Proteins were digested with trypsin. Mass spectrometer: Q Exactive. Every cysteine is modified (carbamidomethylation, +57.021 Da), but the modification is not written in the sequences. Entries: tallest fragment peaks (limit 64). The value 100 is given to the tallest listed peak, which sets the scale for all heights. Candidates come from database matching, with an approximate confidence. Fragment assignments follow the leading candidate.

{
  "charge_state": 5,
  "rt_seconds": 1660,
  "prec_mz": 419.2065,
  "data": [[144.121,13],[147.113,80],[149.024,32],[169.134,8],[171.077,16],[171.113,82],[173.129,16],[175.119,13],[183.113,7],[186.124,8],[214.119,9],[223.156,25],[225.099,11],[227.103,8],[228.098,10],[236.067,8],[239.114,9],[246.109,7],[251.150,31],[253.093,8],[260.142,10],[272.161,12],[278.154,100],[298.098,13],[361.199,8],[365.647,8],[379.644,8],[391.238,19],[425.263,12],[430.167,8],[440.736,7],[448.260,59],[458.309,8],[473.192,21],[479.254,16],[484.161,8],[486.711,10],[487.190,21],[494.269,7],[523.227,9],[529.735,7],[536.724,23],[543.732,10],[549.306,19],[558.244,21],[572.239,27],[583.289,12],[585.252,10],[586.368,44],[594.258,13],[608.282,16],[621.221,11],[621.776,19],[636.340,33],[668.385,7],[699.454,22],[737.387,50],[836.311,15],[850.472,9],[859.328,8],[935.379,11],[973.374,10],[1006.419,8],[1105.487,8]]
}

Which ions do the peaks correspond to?
y(1) (147.113); y(2) (278.154); y(3) (391.238); y(4) (448.260); y(5) (549.306); y(6) (636.340); y(7) (737.387); y(8) (850.472); y(9)++ (494.269); y(16)+++ (608.282); b(2) (171.113); b(10) (1105.487); b(11)++ (621.776); y(2)-H2O (260.142); VN-CO internal (186.124); VN internal (214.119); HI-CO internal (223.156); DH-CO internal (225.099); STG-H2O internal (228.098); TH internal (239.114); STG internal (246.109); HI internal (251.150); DH internal (253.093); TGL internal (272.161); HC internal (298.098); CHAD internal (484.161)

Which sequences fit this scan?
VAVNTHCHADHITSTGLMK (prob. 99%)